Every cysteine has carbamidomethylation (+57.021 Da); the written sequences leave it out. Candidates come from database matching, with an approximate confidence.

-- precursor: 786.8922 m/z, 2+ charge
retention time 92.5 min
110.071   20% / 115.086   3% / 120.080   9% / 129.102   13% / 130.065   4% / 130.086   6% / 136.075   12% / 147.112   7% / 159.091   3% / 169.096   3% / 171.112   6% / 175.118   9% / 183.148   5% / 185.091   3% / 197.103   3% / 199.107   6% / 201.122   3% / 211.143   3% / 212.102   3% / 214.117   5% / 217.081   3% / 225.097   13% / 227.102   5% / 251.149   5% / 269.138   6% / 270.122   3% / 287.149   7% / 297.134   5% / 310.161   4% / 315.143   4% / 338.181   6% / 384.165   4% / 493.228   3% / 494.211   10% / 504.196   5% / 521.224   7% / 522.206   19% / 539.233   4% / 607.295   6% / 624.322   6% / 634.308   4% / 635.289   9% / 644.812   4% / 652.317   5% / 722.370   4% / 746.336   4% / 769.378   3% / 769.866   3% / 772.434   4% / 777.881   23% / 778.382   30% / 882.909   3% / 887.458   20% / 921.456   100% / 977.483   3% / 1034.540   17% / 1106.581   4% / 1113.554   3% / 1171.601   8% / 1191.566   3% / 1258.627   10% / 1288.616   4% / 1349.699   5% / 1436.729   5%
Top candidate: QWSHLPVCTAAFR
Confidence: 90%
PTMs: only the fixed ones
Theoretical neutral mass: 1571.7667 Da
Error: +2.0 ppm
Backbone bonds with an ion: 5 of 12
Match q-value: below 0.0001
From protein: Hemopexin (hpxb, A0A671UCQ0)
Location: 182-194
Taxon: Sparus aurata
Observed mass: 1571.770 Da
Stretches of unproven order: Q1-W2, P6-F12
Fragment assignments: {"imm. H": 110.071, "imm. F": 120.080, "imm. W": 159.091, "y(1)+": 175.118, "internal LP-CO": 183.148, "internal SH-CO": 197.103, "internal LP": 211.143, "internal SH": 225.097, "internal HL": 251.149, "a(2)+": 287.149, "b(2)-H2O+": 297.134, "b(2)+": 315.143, "internal SHL": 338.181, "b(3)-H2O+": 384.165, "b(4)-H2O+": 521.224, "b(4)-NH3+": 522.206, "b(4)+": 539.233, "a(5)+": 624.322, "b(5)-H2O+": 634.308, "b(5)-NH3+": 635.289, "b(5)+": 652.317, "precursor-H2O++": 777.881, "precursor-H2O++ isotope": 778.382, "y(8)+": 921.456, "y(9)+": 1034.540, "y(10)+": 1171.601, "y(11)+": 1258.627}

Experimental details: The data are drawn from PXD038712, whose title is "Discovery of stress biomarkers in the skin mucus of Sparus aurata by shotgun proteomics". Taxonomy: Sparus aurata. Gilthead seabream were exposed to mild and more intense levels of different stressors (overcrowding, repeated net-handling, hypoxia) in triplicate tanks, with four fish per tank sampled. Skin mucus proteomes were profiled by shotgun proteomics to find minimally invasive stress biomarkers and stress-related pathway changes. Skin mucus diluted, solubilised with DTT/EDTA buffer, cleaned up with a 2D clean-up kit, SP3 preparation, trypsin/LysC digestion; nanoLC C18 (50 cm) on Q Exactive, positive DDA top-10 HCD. Recorded for this sample: material: skin mucus; treatment: hypoxia. The peptides come from proteins digested with trypsin. Instrument: Q Exactive.